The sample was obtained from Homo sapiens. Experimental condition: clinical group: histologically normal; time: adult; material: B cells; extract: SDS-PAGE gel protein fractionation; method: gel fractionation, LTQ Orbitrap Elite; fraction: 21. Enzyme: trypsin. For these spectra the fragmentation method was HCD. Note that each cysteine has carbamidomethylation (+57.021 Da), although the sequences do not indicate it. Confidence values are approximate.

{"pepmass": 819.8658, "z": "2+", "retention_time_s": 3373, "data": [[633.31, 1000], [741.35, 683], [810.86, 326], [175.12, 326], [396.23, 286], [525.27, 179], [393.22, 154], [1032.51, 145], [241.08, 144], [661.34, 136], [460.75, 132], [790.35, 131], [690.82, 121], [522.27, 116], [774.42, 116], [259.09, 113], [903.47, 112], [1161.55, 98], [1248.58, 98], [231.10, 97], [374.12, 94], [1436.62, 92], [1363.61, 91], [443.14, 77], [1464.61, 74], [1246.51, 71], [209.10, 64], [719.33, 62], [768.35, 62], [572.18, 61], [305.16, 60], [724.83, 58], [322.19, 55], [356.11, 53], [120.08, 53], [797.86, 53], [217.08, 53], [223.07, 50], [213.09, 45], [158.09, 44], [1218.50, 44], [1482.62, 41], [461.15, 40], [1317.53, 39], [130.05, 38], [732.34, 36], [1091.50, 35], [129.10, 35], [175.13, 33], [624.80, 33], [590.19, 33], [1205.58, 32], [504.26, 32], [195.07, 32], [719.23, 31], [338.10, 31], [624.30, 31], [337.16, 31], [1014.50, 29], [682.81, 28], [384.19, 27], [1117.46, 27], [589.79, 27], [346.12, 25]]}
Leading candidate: (+42.01)-DTDSEEEIREAFR
ID confidence: very strong
Chemical formula: C67H103N19O29
Precursor error: +0.1 ppm
Explained intensity: 87%
Ions assigned:
175.12,y1
322.19,y2
393.22,y3
522.27,y4
396.23,y6^2
460.75,y7^2
525.27,y8^2
589.79,y9^2
633.31,y10^2
690.82,y11^2
741.35,y12^2
259.09,b2
374.12,b3
461.15,b4
590.19,b5
719.23,b6
1117.46,b9
1246.51,b10
1317.53,b11
1464.61,b12
158.09,y1-17
305.16,y2-17
504.26,y4-18
661.34,y5-17
774.42,y6-17
903.47,y7-17
1032.51,y8-17
1161.55,y9-17
1248.58,y10-17
624.30,y10-18^2
1363.61,y11-17
732.34,y12-18^2
241.08,b2-18
356.11,b3-18
443.14,b4-18
572.18,b5-18
130.05,a1
231.10,a2
346.12,a3
1218.50,a10
1436.62,a12
810.86,parent-18^2
217.08,int TD
120.08,F immonium
624.80,y10-18^2 isotope